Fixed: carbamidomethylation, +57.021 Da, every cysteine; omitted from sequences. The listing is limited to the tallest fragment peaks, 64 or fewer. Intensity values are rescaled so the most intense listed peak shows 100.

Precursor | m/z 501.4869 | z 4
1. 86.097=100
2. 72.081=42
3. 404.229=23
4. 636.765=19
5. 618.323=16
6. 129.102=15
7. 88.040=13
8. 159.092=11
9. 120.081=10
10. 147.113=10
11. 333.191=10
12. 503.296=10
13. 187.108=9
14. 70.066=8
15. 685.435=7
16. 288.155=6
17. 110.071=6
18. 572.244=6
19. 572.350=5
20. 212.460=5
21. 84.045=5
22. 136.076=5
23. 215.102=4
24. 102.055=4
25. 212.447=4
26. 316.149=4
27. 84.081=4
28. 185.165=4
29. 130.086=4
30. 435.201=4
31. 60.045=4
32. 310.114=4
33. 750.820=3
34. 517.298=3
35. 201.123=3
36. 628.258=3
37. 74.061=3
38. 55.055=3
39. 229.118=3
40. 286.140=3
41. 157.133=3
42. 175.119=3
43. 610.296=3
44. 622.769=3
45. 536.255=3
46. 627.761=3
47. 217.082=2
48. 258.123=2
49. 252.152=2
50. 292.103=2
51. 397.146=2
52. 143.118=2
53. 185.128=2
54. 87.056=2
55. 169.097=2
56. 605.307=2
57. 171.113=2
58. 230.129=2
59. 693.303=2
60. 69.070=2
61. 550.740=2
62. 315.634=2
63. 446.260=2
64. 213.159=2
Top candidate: GDHSNFVRDDELDVAWK (0.99)
Formula: C87H127N25O30 | Theoretical neutral mass: 2001.9181 Da | Error: +0.2 ppm | Matched intensity: 81% | Cleavages seen: 9 of 16 | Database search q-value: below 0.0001 | Protein match: Glucose-6-phosphate 1-dehydrogenase (CNAG_03245, J9VSV4) | Order not fixed by the main ion series: G1-H3, N5-D10
Fragment matches: imm S = 60.05, imm V = 72.08, y1++ = 74.06, imm E-H2O = 84.05, imm K-NH3 = 84.08, imm L/I = 86.10, imm N = 87.06, imm D = 88.04, imm E = 102.06, imm H = 110.07, imm F = 120.08, y1-H2O+ = 129.10, y1-NH3+ = 130.09, internal-VA-CO = 143.12, y1+ = 147.11, imm W = 159.09, internal-VA = 171.11, internal-DV-CO = 187.11, internal-LD-CO = 201.12, internal-DV = 215.10, internal-LD = 229.12, internal-AW-CO = 230.13, y4++ = 252.15, internal-AW = 258.12, internal-DVA = 286.14, b3-H2O+ = 292.10, b3+ = 310.11, y2+ = 333.19, b4+ = 397.15, y3+ = 404.23, y4+ = 503.30, b10++ = 572.24, y5+ = 618.32, b11-H2O++ = 627.76, b11-H2O++ M+1 = 628.26, b11++ = 636.77, b12++ = 693.30, b13++ = 750.82

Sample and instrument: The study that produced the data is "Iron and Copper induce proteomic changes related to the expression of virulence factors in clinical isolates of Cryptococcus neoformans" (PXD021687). The sample was taken from Cryptococcus neoformans VNI. Enzyme: trypsin. The instrument in this experiment was Q Exactive HF.